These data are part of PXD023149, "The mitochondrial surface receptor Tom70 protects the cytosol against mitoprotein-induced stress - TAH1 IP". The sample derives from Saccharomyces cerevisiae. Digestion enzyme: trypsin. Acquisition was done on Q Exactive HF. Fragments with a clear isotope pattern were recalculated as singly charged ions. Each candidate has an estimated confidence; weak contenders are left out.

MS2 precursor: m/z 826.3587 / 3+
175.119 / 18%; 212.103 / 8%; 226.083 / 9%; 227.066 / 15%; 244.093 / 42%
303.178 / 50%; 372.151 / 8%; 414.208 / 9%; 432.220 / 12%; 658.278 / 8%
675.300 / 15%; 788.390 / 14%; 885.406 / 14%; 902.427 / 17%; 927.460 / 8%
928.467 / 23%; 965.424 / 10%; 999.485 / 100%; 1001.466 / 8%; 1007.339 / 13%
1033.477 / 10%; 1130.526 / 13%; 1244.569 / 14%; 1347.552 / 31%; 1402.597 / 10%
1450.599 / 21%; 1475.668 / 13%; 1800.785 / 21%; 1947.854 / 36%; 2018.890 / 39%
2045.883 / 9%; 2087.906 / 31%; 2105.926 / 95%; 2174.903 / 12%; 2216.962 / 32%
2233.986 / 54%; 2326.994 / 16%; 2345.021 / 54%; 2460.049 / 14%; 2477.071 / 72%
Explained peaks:
ion	m/z
y1 +R	175.119
y2 +Q	303.178
y3 +E	432.220
y5 +NE	675.300
y6 +L	788.390
y7 +N	902.427
y8 +P	999.485
y9 +M	1130.526
y10 +N	1244.569
y14	1800.785
y15 +F	1947.854
y16 +A	2018.890
y17 +S	2105.926
y18 +Q	2233.986
b2 +DQ	244.093
b3 +Q	372.151
b8	1007.339
b11 +ILN	1347.552
b18	2174.903
y3-H2O	414.208
y5-NH3	658.278
y7-NH3	885.406
y15-H2O++	965.424
y17-H2O	2087.906
y18-NH3	2216.962
y19-NH3	2345.021
b2-H2O	226.083
b2-NH3	227.066
parent	2477.071
int. PN	212.103
Call: DQQSAFYEILNMPNLNEEQR + a calcium ion in place of two protons (+37.947 Da) (site open)
Confidence: probable, 90%
Precursor neutral mass: 2476.054 Da